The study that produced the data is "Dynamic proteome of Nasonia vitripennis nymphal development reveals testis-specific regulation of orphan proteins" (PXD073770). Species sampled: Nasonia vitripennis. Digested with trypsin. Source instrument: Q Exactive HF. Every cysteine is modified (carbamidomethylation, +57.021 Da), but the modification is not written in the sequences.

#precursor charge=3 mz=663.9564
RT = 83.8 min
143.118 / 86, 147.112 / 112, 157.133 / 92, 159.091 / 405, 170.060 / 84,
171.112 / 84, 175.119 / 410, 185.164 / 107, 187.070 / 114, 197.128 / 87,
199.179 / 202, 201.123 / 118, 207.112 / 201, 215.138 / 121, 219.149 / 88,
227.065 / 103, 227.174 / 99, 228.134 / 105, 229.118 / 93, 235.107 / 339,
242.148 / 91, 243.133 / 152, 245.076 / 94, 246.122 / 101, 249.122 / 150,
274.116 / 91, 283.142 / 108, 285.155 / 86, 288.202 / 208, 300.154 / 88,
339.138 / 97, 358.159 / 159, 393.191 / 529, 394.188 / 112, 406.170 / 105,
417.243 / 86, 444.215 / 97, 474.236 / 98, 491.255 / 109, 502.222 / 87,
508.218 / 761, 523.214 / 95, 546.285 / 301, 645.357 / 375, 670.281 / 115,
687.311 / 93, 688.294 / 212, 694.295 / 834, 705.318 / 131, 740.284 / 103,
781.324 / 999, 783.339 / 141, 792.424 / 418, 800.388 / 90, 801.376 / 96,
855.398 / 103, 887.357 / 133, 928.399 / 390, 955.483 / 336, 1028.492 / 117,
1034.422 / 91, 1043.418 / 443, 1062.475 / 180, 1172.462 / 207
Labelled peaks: 175.119 y1; 393.191 y3; 508.218 y4; 694.295 y5; 781.324 y6; 928.399 y7; 1043.418 y8; 1172.462 y9; 235.107 b2; 406.170 b4; 705.318 b7; 1062.475 b10; 339.138 y5-NH3 2+; 502.222 b5-NH3; 687.311 b7-H2O; 688.294 b7-NH3; 800.388 b8-H2O; 801.376 b8-NH3; 207.112 a2; 143.118 int GL-CO; 171.112 int GL; 187.070 int GE; 215.138 int EI-CO; 227.065 int ED-H2O; 228.134 int GLG; 243.133 int EI; 245.076 int ED; 246.122 int SW-CO; 274.116 int SW; 285.155 int NGL; 300.154 int LGE; 358.159 int IED; 159.091 immonium W
Candidate: FSNGLGEIEDFSWDSMR - high
Modified residues: none
Formula: C87H124N22O30S
Mass error: -5.1 ppm
Matched intensity: 64%
Cleavages seen: 11 of 16
Organism: Nasonia vitripennis
Order not shown by the fragments: F1-S2, N3-G4, L5-E7, S15-M16